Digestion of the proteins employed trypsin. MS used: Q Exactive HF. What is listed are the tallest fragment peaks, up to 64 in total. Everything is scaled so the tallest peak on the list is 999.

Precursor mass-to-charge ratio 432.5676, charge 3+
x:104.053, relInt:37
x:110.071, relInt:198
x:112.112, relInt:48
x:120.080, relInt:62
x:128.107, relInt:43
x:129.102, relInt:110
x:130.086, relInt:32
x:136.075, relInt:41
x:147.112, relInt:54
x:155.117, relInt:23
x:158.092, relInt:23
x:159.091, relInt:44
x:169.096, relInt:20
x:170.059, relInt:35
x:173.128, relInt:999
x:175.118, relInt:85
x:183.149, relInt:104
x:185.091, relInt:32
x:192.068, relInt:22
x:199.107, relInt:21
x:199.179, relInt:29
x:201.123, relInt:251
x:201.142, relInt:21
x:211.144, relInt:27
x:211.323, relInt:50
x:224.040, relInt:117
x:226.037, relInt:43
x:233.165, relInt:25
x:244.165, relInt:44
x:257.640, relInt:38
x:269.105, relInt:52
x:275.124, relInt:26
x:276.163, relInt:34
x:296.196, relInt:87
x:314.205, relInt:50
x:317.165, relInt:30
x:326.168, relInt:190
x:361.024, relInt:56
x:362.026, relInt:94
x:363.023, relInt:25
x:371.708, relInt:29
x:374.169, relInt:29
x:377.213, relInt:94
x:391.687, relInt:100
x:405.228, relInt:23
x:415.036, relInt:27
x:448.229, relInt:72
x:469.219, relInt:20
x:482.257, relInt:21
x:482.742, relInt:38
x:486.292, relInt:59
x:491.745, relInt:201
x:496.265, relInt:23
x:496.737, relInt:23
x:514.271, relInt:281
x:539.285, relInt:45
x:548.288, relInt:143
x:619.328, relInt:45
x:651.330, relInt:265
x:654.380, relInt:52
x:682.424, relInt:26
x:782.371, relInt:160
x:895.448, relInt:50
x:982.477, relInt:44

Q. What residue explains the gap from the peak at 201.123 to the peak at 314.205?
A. Taking the difference yields 113.082, in agreement with leucine or isoleucine (L/I), residue mass 113.084.

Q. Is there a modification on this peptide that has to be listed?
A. No, nothing to report.

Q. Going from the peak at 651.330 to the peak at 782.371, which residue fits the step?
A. Between the peaks lies a gap of 131.041, matching methionine (M), for which the residue mass is 131.040.

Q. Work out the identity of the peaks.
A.
175.118	y1 +R
276.163	y2 +T
377.213	y3 +T
514.271	y4 +H
257.640	y4++
651.330	y5 +H
326.168	y5++
782.371	y6 +M
391.687	y6++
895.448	y7 +L
448.229	y7++
982.477	y8 +S
491.745	y8++
548.288	y9++ +L
201.123	b2 +SL
314.205	b3 +L
158.092	y1-NH3
496.265	y4-H2O
317.165	y5-H2O++
482.742	y8-H2O++
539.285	y9-H2O++
296.196	b3-H2O
173.128	a2
269.105	internal MH
275.124	internal HH
469.219	internal SLMH
104.053	immonium M
110.071	immonium H

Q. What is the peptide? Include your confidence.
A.
#1 SLLSLMHHTTR, almost certain, 99%

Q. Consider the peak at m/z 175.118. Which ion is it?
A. m/z 175.118 = y1; the last residue (R), charge 1+.

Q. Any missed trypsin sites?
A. No site was missed.

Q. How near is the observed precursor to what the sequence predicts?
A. Calc. m/z 432.5678, error -0.5 ppm.

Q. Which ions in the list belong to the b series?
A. b2 and b3.